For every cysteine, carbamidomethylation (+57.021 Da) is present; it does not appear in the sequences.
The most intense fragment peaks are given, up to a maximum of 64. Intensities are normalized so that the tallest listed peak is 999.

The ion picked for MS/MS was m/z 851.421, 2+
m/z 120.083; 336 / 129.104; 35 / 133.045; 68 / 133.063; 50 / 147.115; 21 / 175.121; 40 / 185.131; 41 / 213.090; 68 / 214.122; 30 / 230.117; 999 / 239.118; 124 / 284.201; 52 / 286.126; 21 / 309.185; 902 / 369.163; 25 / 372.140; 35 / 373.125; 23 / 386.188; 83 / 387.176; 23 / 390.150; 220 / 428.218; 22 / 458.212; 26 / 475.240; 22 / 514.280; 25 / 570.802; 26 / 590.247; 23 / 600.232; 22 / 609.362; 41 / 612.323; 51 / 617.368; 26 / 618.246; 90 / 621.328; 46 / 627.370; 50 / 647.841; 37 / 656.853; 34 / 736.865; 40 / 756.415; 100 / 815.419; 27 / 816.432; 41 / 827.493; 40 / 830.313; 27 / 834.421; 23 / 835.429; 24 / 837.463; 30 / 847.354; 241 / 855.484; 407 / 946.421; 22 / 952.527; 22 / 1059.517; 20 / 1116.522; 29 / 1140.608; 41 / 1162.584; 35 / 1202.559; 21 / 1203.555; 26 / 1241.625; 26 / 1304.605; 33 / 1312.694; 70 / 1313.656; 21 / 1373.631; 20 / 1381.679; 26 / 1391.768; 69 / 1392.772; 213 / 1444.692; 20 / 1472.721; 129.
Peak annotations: 133.063: y1 | 230.117: y2 | 390.150: y3 | 847.354: y8 | 946.421: y9 | 239.118: b2 | 386.188: b3 | 514.280: b4 | 627.370: b5 | 756.415: b6 | 855.484: b7 | 952.527: b8 | 1140.608: b10 | 570.802: b10++ | 621.328: b11++ | 1312.694: b12 | 656.853: b12++ | 1472.721: b13 | 736.865: b13++ | 213.090: y2-NH3 | 372.140: y3-H2O | 373.125: y3-NH3 | 609.362: b5-H2O | 837.463: b7-H2O | 612.323: b11-H2O++ | 647.841: b12-H2O++ | 827.493: a7 | 286.126: int PGM | 387.176: int PGMT | 458.212: int PGMTA | 618.246: int PGMTAC | 120.083: imm F | 133.045: imm C(cam)
Match: THFKLEVPGMTACPN (99%)
Molecular formula: C74H116N20O22S2 | Calculated monoisotopic mass: 1700.8014 Da | Backbone bonds with an ion: 12 of 14 | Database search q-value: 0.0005 | Protein match: Large ribosomal subunit protein bL32 (rpmF, A0A1D2KPS4) | Location: 18-32 | Organism: Brochothrix thermosphacta | Termini: one end was not made by the enzyme | Order not fixed by the main ion series: T1-H2, G9-M10

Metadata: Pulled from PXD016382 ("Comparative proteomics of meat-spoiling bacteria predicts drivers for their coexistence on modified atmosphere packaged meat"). Sample details: material: bacterial cells; medium: meat simulation medium; time: exponential growth phase. The proteins had been digested by trypsin. Measured on Q Exactive HF-X (HCD).